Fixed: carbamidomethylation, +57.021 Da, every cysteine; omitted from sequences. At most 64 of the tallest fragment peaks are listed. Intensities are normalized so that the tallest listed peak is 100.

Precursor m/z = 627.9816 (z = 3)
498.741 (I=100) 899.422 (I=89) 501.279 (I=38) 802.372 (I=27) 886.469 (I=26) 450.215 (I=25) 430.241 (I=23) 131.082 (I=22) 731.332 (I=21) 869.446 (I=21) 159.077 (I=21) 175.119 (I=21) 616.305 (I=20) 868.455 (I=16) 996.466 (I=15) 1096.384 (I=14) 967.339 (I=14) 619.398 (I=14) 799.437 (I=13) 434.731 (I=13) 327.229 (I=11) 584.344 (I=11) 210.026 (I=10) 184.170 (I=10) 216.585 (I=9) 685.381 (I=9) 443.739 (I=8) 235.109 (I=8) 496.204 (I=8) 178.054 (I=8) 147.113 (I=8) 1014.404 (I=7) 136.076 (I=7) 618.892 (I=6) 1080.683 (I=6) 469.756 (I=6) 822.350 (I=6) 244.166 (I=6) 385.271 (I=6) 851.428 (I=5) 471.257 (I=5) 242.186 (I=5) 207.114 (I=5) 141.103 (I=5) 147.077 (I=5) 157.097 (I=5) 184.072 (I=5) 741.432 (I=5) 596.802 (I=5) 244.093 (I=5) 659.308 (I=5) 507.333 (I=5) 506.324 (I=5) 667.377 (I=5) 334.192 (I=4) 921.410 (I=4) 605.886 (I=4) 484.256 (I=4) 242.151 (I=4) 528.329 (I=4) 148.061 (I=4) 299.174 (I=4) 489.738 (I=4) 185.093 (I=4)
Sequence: KVNELTNSPPADDAPSAR
ID confidence: 99%
Close rivals: n/a
Modifications: none; Molecular formula: C78H128N24O30; Calculated mass: 1880.9228 Da; Precursor mass error: +0.1 ppm; Intensity explained: 72%; Cleavages seen: 12 of 17; Protein: Pru domain-containing protein (Esi_0214_0017, D7FRG2); Residues whose order the peaks leave open: K1-E4, P15-A17
Fragment annotation: internal-SA-CO at 131.082 | internal-SP-CO at 157.097 | internal-SA at 159.077 | y1 at 175.119 | internal-SP at 185.093 | y4-NH3++ at 207.114 | internal-NE at 244.093 | b6-H2O++ at 334.192 | y4 at 430.241 | b8-H2O++ at 434.731 | b8++ at 443.739 | y9++ at 450.215 | b4 at 471.257 | y5-NH3 at 484.256 | y10-H2O++ at 489.738 | internal-PPADD at 496.204 | y10++ at 498.741 | y5 at 501.279 | b5 at 584.344 | y6 at 616.305 | b6-H2O at 667.377 | b6 at 685.381 | y7 at 731.332 | b7 at 799.437 | y8 at 802.372 | b8-H2O at 868.455 | b8-NH3 at 869.446 | b8 at 886.469 | y9 at 899.422 | y10 at 996.466

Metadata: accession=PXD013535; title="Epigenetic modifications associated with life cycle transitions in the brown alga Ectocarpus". In terms of species, the sample is from Ectocarpus siliculosus. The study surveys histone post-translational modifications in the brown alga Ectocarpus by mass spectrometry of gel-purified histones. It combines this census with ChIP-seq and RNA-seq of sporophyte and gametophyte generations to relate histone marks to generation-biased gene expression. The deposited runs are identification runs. Experimental condition: strain: Ec32; material: histones from isolated nuclei; extract: acid-extracted histones, SDS-PAGE gel band, protease digest. Peptides were produced with trypsin as the protease. Precursors were fragmented using HCD; instrument: Q Exactive HF-X.